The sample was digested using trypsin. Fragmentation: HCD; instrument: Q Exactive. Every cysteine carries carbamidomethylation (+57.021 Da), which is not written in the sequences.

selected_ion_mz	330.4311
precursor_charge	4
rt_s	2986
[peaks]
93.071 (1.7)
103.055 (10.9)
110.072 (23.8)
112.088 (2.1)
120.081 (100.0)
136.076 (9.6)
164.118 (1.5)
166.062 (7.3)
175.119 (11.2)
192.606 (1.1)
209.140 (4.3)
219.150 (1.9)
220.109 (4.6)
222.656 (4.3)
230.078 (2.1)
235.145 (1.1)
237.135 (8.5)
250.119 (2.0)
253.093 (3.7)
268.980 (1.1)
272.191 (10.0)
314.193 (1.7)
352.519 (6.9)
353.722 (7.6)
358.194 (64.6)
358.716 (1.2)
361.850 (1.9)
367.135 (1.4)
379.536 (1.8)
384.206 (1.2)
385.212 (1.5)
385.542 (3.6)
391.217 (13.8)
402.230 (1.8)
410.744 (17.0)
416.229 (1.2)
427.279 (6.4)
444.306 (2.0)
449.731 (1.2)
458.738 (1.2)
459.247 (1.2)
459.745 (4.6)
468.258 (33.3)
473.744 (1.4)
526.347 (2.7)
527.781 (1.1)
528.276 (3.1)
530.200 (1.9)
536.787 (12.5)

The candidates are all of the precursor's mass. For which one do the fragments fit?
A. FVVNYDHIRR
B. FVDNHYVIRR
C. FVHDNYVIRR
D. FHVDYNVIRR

Choice C (FVHDNYVIRR). Ion matches (b and y): 6 for A, 8 for B, 13 for C and 10 for D.

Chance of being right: 0.99
Fragment matches: 120.081 -> F immonium, 358.194 -> y8^3, 468.258 -> y7^2, 110.072 -> H immonium, 410.744 -> y6^2, 391.217 -> y9^3, 536.787 -> y8^2, 175.119 -> y1, 272.191 -> y4^2, 136.076 -> Y immonium, 237.135 -> int(VH), 353.722 -> y5^2, 427.279 -> y3-NH3, 459.745 -> y7-NH3^2, 209.140 -> int(VH-CO), 222.656 -> y3^2, 253.093 -> int(HD), 528.276 -> y8-NH3^2, 526.347 -> y4-NH3, 230.078 -> int(DN), 112.088 -> R-NH3 immonium, 444.306 -> y3, 250.119 -> b4^2, 530.200 -> int(HDNY), 219.150 -> a2, 402.230 -> y6-NH3^2, 314.193 -> y2-NH3, 367.135 -> int(HDN), 384.206 -> b3, 527.781 -> y8-H2O^2, 192.606 -> b3^2